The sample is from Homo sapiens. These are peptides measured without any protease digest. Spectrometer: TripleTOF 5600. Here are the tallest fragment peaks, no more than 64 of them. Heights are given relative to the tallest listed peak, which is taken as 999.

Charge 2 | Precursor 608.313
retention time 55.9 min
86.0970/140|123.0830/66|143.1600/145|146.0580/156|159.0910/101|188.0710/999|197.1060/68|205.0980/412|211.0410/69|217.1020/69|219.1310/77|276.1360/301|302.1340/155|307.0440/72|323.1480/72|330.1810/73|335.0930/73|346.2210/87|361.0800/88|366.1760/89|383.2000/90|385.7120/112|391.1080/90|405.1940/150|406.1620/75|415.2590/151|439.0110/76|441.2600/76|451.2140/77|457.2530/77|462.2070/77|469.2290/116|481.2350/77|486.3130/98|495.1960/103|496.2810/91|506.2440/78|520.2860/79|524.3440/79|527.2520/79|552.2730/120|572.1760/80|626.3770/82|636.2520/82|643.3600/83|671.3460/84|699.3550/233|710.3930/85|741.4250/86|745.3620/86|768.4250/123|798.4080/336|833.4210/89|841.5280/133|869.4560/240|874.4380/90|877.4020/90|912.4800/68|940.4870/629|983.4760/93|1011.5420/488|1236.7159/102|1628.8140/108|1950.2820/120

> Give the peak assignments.
y1 (205.0980); y2 (276.1360); b3 (302.1340); b5 (552.2730); b6 (699.3550); b7 (798.4080); b8 (869.4560); b9 (940.4870); b10 (1011.5420); immonium L/I (86.0970); immonium W (159.0910)

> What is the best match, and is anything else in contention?
TEALHFVAAAW, 99%

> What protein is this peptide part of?
Major centromere autoantigen B (CENPB, P07199), residues 362 to 372.